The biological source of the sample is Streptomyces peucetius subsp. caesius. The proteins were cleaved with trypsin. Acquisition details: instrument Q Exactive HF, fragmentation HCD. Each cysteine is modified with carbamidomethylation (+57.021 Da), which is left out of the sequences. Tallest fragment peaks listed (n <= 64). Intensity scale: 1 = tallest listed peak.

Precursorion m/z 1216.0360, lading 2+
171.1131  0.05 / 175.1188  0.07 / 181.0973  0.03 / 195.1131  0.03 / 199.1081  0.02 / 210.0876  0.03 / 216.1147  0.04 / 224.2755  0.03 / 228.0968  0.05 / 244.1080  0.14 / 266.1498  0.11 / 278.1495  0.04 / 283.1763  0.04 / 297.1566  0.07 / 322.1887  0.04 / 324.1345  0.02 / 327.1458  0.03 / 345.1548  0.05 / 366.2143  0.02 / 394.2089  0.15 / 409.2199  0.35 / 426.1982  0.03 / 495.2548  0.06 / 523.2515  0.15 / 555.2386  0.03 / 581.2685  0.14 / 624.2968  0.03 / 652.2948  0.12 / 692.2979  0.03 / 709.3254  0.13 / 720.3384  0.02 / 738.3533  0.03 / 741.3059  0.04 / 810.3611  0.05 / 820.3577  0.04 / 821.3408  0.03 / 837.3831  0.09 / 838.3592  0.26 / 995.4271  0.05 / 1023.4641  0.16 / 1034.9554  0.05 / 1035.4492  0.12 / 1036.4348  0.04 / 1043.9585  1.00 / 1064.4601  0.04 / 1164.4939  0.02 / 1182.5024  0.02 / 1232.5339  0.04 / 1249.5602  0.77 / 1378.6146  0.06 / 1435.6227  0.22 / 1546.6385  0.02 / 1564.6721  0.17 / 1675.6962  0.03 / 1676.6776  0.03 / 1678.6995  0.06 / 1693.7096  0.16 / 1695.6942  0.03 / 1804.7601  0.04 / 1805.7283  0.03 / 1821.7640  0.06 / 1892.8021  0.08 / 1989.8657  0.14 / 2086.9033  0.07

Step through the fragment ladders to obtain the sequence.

The precursor at m/z 1216.0360 with charge 2+ has a neutral mass of 2430.057 Da.

Reading from the C-terminal end, the y series starts at water plus a proton (19.018):
y1 175.1188: +156.1010 = R
y2 322.1887: +147.0699 = F
y3 409.2199: +87.0312 = S
y5 581.2685: +172.0486 = maybe D + G; order not shown
y6 709.3254: +128.0569 = Q
y7 837.3831: +128.0577 = Q
y8 1023.4641: +186.0810 = W
y10 1249.5602: +226.0961 = maybe E + P; order not shown
y11 1378.6146: +129.0544 = E
y12 1435.6227: +57.0081 = G
y13 1564.6721: +129.0494 = E
y14 1693.7096: +129.0375 = E
y15 1821.7640: +128.0544 = Q
y16 1892.8021: +71.0381 = A
y17 1989.8657: +97.0636 = P
y18 2086.9033: +97.0376 = P
MH+ - last y ion: 344.16 = a stretch that the mass alone does not identify

In the b series, reading runs from the N-terminus and begins at a proton (1.007):
b2 244.1080: +243.1007 = maybe D + Q, or E + N, or G + W; order not shown
b3 345.1548: +101.0468 = T
b? 738.3533: +393.1985 = a stretch that the mass alone does not identify
b? 1182.5024: +444.1491 = a stretch that the mass alone does not identify

These steps get as far as [gap 243.1007]TPPAQEEGE[gap 226.0961]WQQ[gap 172.0486]SFR, leaving the gaps open.

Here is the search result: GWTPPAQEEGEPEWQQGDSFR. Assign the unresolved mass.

Gap 243.1007 -> GW (243.101)
Gap 226.0961 -> PE (226.095)
Gap 172.0486 -> GD (172.048)
Calculated mass 2430.051 Da; observed 2430.057 Da.

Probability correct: 99%
Assigned peaks: 171.1131 (int. TP-CO), 175.1188 (y1), 181.0973 (int. TP-H2O), 195.1131 (int. PP), 199.1081 (int. TP), 216.1147 (a2), 244.1080 (b2), 266.1498 (int. PPA), 297.1566 (int. PAQ), 322.1887 (y2), 327.1458 (b3-H2O), 345.1548 (b3), 394.2089 (int. PPAQ), 409.2199 (y3), 426.1982 (int. PAQE), 523.2515 (int. PPAQE), 555.2386 (int. PAQEE), 581.2685 (y5), 652.2948 (int. PPAQEE), 692.2979 (y6-NH3), 709.3254 (y6), 720.3384 (b7-H2O), 738.3533 (b7), 820.3577 (y7-NH3), 837.3831 (y7), 838.3592 (y14-H2O^2), 995.4271 (y17^2), 1023.4641 (y8), 1034.9554 (y18-H2O^2), 1035.4492 (b10-H2O), 1036.4348 (b10-NH3), 1043.9585 (y18^2), 1164.4939 (b11-H2O), 1182.5024 (b11), 1232.5339 (y10-NH3), 1249.5602 (y10), 1378.6146 (y11), 1435.6227 (y12), 1546.6385 (y13-H2O), 1564.6721 (y13), 1675.6962 (y14-H2O), 1676.6776 (y14-NH3), 1693.7096 (y14), 1821.7640 (y15), 1892.8021 (y16), 1989.8657 (y17), 2086.9033 (y18)